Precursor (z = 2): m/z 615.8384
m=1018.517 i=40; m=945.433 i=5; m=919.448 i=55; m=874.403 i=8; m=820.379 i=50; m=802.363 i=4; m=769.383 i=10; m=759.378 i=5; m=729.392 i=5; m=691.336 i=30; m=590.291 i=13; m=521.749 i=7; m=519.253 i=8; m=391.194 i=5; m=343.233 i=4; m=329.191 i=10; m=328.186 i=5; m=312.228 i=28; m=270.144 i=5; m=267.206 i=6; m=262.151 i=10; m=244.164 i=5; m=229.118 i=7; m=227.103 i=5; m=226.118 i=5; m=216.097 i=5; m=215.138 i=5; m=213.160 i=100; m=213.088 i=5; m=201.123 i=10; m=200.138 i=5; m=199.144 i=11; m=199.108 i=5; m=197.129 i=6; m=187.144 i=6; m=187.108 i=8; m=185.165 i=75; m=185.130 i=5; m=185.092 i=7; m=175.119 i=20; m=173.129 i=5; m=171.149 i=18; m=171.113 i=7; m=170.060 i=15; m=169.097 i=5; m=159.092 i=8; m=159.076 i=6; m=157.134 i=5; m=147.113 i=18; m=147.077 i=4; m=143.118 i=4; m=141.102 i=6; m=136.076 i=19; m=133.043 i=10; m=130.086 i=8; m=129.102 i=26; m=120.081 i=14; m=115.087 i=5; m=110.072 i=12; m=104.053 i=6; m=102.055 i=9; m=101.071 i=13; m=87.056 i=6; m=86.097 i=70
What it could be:
#1 VLVVETAQESR	99%
Modifications: none | Error: +0.6 ppm | Cleavages seen: 9 of 10 | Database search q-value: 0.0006 | Source protein: Uncharacterized protein (GL50803_001875, A0A644EYN4) | Termini: one end was not made by the enzyme | Order taken from the database: V1-L2
Explained peaks: b2 (213.16), a2 (185.17), imm(L/I) (86.10), y8 (919.45), y7 (820.38), y9 (1018.52), y6 (691.34), b3 (312.23), y1 (175.12), internal VV-28 (171.15), y5 (590.29), imm(Q) (101.07), internal VV (199.14), internal VE-28 (201.12), y2 (262.15), imm(E) (102.06), y4 (519.25), internal VE (229.12), y3 (391.19), internal VVE (328.19), y7-18 (802.36)

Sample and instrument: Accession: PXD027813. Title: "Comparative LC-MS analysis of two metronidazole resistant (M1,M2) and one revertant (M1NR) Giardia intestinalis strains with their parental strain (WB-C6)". Sample source (organism): Giardia lamblia ATCC 50803. The sample: material: trophozoite cells; medium: TYI-S-33; strain: WB-C6; genotype: parental, metronidazole sensitive. Digestion enzyme: trypsin. Instrument: Q Exactive Plus (fragmentation by HCD).